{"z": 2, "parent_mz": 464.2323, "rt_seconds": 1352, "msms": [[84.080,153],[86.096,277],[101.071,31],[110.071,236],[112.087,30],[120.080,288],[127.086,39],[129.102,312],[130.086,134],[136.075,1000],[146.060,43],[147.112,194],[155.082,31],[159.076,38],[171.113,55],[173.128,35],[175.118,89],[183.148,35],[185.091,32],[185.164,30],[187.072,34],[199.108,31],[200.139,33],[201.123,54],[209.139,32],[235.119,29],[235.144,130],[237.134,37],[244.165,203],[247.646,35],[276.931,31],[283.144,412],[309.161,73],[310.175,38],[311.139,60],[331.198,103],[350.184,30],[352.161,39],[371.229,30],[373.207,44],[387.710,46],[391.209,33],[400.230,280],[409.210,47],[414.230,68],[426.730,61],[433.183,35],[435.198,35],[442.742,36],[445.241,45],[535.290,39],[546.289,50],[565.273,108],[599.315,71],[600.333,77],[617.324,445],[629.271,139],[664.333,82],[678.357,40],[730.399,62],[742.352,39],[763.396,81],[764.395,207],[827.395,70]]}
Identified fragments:
ion	m/z
y1 +K	147.112
y2 +P	244.165
y3 +S	331.198
y4 +N	445.241
y5 +T	546.289
y6 +A	617.324
y7 +F	764.395
b2 +YF	311.139
y1-H2O	129.102
y1-NH3	130.086
y6-H2O	599.315
a2	283.144
internal SP	185.091
K-NH3 immonium	84.080
F immonium	120.080
Y immonium	136.075
Possible sequences:
  YFATNSPK, 99%
Modified residues: none | Calculated monoisotopic mass: 926.4498 Da | Error: +0.3 ppm | Intensity explained: 55% | Backbone bonds with an ion: 7 of 7 | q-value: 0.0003 | Measured neutral mass: 926.450 Da

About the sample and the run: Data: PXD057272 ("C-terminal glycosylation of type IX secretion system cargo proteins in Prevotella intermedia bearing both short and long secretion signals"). Taxon: Prevotella intermedia ATCC 25611 = DSM 20706. Anaerobic culture 24 h; membrane, vesicle and culture fluid fractions; partial TFMS deglycosylation; SDS-PAGE into 12 gel segments, in-gel trypsin digestion; nanoLC-MS/MS on Orbitrap Fusion Lumos with FAIMS (-25/-45 V), HCD and targeted CID. Experimental condition: strain: ATCC 25611; medium: brain-heart infusion and tryptic soy broth with hemin, vitamin K and cysteine; time: 24 h growth. Proteolytic enzyme: trypsin. The instrument was Orbitrap Fusion Lumos.